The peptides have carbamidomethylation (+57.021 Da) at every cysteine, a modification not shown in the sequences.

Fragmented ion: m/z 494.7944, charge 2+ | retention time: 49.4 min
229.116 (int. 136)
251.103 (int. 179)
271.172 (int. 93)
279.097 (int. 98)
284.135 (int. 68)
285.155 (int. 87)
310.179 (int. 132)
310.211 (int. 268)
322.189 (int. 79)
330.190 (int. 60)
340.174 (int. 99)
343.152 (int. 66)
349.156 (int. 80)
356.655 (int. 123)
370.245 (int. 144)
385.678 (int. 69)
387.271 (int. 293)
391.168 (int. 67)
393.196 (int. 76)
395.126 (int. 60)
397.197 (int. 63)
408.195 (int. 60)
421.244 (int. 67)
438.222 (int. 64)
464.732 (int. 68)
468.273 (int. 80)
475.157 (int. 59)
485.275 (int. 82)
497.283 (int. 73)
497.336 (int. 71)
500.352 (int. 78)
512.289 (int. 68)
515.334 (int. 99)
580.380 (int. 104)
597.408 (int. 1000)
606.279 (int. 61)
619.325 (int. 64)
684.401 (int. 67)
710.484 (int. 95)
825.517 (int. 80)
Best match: YDIPIVIR
Match confidence: 99%
Mods: none
Elemental formula: C47H77N11O12
Explained intensity: 55%
Backbone bonds with an ion: 5 of 7
Marked peaks: DI internal = 229.12; a2 = 251.10; y2-NH3 = 271.17; b2 = 279.10; PIV internal = 310.21; y3-NH3 = 370.25; y3 = 387.27; y4 = 500.35; y5-NH3 = 580.38; y5 = 597.41; y6 = 710.48; y7 = 825.52

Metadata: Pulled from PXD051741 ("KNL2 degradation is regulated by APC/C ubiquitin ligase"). Material from Arabidopsis thaliana was analysed. Experimental condition: extract: IgG bead affinity purification, in-gel tryptic digest. Digestion of the proteins employed trypsin. Instrument used: maXis.